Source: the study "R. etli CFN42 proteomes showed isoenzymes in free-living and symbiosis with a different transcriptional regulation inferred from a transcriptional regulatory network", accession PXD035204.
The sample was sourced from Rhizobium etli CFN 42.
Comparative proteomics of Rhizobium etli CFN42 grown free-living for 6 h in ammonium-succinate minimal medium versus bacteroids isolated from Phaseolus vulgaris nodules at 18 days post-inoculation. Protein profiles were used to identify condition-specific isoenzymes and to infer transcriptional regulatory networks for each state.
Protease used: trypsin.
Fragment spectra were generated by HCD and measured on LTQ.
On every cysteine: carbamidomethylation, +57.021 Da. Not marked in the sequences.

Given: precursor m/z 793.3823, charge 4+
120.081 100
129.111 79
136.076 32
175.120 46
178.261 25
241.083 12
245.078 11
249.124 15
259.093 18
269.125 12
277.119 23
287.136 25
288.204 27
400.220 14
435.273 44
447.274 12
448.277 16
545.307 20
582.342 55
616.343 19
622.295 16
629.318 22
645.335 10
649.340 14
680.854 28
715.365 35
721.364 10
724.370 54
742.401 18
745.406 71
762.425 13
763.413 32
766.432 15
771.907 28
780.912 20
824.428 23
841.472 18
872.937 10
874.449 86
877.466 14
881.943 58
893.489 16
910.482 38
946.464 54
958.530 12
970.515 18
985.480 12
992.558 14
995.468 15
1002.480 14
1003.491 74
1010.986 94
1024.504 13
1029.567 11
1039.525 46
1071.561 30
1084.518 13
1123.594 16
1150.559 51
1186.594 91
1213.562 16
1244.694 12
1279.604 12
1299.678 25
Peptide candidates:
- GAGDAHIVRPSDIASISDEEFEEYFFLR | 99%
Molecular formula: C142H208N36O47; Theoretical neutral mass: 3169.4993 Da; Precursor mass error: +0.3 ppm; Cleavages seen: 18 of 27; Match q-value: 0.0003; Protein's organism: Rhizobium etli; Neutral mass: 3169.500 Da; Order not fixed by the main ion series: G1-I7, P10-I13
Fragment assignments: F immonium 120.081 | Y immonium 136.076 | y1 175.120 | internal EE-H2O 241.083 | internal DE 245.078 | internal EF-CO 249.124 | internal EE 259.093 | internal EF 277.119 | y2 288.204 | y3 435.273 | y4 582.342 | b7 622.295 | b13 2+ 645.335 | b14 2+ 680.854 | b15-H2O 2+ 715.365 | b8 721.364 | b15 2+ 724.370 | y5 745.406 | b16-H2O 2+ 771.907 | b16 2+ 780.912 | b17 2+ 824.428 | b18-H2O 2+ 872.937 | y6 874.449 | b9 877.466 | b18 2+ 881.943 | b19 2+ 946.464 | y7-H2O 985.480 | b20-NH3 2+ 1002.480 | y7 1003.491 | b20 2+ 1010.986 | b21 2+ 1084.518 | y8 1150.559 | b23 2+ 1213.562 | y9 1279.604